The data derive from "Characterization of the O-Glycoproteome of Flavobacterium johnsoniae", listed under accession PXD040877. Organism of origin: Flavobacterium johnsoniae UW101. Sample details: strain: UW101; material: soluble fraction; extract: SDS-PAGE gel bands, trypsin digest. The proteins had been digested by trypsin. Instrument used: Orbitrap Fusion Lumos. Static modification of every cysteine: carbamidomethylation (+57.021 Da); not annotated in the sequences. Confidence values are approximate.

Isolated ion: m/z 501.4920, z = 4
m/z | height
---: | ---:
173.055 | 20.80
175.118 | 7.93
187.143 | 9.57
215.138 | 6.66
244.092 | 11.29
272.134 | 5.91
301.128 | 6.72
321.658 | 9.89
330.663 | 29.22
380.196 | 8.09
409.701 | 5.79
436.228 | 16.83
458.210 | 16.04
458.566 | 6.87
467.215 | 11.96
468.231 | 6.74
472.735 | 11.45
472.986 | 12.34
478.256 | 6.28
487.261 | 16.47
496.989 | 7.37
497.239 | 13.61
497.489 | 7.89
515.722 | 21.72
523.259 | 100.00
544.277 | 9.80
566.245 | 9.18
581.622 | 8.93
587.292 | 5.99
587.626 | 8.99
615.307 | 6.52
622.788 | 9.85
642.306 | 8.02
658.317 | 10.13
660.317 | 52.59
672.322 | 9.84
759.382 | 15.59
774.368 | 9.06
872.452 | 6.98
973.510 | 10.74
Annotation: 175.118 (y1 +R); 436.228 (y3 +FN); 523.259 (y4 +S); 660.317 (y5 +H); 330.663 (y5²⁺); 759.382 (y6 +V); 380.196 (y6²⁺); 973.510 (y8 +TI); 487.261 (y8²⁺); 458.566 (y11³⁺ +ERN(deam)); 544.277 (y13³⁺ +KE); 587.292 (y14³⁺ +E); 472.735 (y16⁴⁺ +GA); 173.055 (b2 +DG); 244.092 (b3 +A); 458.210 (b8²⁺); 515.722 (b9²⁺ +N(deam)); 566.245 (b10²⁺ +T); 622.788 (b11²⁺ +I); 672.322 (b12²⁺ +V); 272.134 (y2-NH3); 642.306 (y5-H2O); 321.658 (y5-H2O²⁺); 478.256 (y8-H2O²⁺); 496.989 (precursor-H2O⁴⁺); 497.239 (precursor-NH3⁴⁺); 187.143 (int TI-CO); 215.138 (int TI); 472.986 (y16⁴⁺+i); 497.489 (precursor-NH3⁴⁺+i); 587.626 (y14³⁺+i)
Best hit: DGAEKEERN(deam)TIVHSFNR
Chance of being right: 0.90
Formula: C83H131N27O31
Monoisotopic mass: 2001.9504 Da
Mass error: -5.8 ppm
Intensity explained: 87%
Backbone bonds with an ion: 13 of 16
Protein: Aconitate hydratase A (Fjoh_1952, A5FII8)
Protein positions: 443-459
Observed mass: 2001.939 Da